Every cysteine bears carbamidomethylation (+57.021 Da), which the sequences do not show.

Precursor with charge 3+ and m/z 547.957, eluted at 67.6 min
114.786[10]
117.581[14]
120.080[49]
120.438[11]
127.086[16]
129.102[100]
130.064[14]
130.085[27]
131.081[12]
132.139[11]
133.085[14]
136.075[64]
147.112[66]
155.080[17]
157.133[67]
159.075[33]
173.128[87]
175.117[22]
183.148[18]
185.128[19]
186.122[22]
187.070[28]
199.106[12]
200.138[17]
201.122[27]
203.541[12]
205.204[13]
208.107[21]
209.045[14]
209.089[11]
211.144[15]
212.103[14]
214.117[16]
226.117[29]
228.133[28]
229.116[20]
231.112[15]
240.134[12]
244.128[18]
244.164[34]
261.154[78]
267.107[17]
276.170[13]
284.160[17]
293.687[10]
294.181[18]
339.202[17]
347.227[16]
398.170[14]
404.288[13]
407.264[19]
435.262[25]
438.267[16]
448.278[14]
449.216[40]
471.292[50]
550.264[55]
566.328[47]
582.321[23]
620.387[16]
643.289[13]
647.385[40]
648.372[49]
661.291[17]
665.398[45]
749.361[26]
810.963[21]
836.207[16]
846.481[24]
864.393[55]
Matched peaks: 147.112 -> y1 +K, 261.154 -> y2 +N, 131.081 -> y2++, 449.216 -> y4 +GM, 550.264 -> y5 +T, 749.361 -> y7 +AQ, 864.393 -> y8 +D, 226.117 -> b2 +QP, 339.202 -> b3 +I, 566.328 -> b5 +LN, 665.398 -> b6 +V, 129.102 -> y1-H2O, 130.085 -> y1-NH3, 244.128 -> y2-NH3, 661.291 -> y6-NH3, 208.107 -> b2-H2O, 209.089 -> b2-NH3, 435.262 -> b4-NH3, 647.385 -> b6-H2O, 648.372 -> b6-NH3, 438.267 -> internal-PILN
Peptide call: QPILNVLDAQTGMNK
Match confidence: 0.99
Modifications: none; Theoretical neutral mass: 1640.8556 Da; Explained intensity: 43%; Bond coverage: 10 of 14; Observed mass: 1640.849 Da; Residues whose order the peaks leave open: Q1-P2, L4-N5, A9-Q10, G12-M13

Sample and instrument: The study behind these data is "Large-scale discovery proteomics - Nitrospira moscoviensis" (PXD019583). The sample derives from Nitrospira moscoviensis. Sample details: run type: fraction series; strain: M-1; genome: NZ_CP011801.1; material: cells; medium: NOB mineral salts medium with nitrite; setting: membrane bioreactor, steady state; extract: soluble protein fraction, high pH reversed-phase fractionated; fraction: high pH fraction 8. The protease used was trypsin. The measurements were made on Q Exactive.